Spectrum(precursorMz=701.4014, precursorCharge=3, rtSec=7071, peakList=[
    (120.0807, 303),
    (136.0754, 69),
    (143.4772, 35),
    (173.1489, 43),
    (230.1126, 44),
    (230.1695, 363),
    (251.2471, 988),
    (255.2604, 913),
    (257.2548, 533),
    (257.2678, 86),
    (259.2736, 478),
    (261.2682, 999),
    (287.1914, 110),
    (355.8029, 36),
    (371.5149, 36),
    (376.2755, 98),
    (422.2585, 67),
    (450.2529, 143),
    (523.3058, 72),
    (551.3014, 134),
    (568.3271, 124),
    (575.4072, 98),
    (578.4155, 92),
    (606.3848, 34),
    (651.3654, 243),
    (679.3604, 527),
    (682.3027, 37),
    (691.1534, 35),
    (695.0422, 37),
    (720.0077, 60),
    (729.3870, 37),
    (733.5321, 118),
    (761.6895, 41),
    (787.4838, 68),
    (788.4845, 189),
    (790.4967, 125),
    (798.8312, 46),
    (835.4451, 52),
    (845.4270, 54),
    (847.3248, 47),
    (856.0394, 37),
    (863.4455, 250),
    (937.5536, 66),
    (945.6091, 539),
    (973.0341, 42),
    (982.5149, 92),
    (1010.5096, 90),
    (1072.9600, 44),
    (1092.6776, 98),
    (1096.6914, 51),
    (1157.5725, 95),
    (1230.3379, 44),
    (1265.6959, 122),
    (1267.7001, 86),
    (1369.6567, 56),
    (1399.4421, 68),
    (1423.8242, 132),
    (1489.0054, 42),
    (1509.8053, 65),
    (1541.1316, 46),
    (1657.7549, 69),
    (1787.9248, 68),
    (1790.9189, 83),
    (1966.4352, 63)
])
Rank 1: [TMT6plex]-GYTQPSFFPDK[TMT6plex]K[TMT6plex] (prob. 99%)
Mods: a TMT 6/10/11-plex tag on the N-terminus, a TMT 6/10/11-plex tag on K11 and a TMT 6/10/11-plex tag on K12 | Precursor error: +0.3 ppm | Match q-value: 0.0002
Peak assignments: 120.0807 immonium F, 136.0754 immonium Y, 230.1695 whole tag, 287.1914 b1, 376.2755 y1, 422.2585 a2, 450.2529 b2, 523.3058 a3, 551.3014 b3, 651.3654 a4, 679.3604 b4, 733.5321 y2, 835.4451 a6, 845.4270 b6-18, 863.4455 b6, 945.6091 y4, 982.5149 a7, 1010.5096 b7, 1092.6776 y5, 1157.5725 b8, 1369.6567 b10, 1423.8242 y8

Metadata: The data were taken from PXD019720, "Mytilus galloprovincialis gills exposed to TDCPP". Sample origin: Mytilus galloprovincialis. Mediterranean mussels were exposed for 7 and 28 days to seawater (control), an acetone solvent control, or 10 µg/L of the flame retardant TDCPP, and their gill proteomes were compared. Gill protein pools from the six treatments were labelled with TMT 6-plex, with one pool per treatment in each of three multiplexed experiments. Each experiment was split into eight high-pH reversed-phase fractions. The sample: run type: fraction series; material: gills; mixed conditions: control, solvent control (acetone) and TDCPP 10 µg/L at 7 and 28 days; extract: high pH reversed-phase peptide fraction; fraction: fraction 7. Proteins were proteolysed with trypsin. Instrument: LTQ Orbitrap Elite.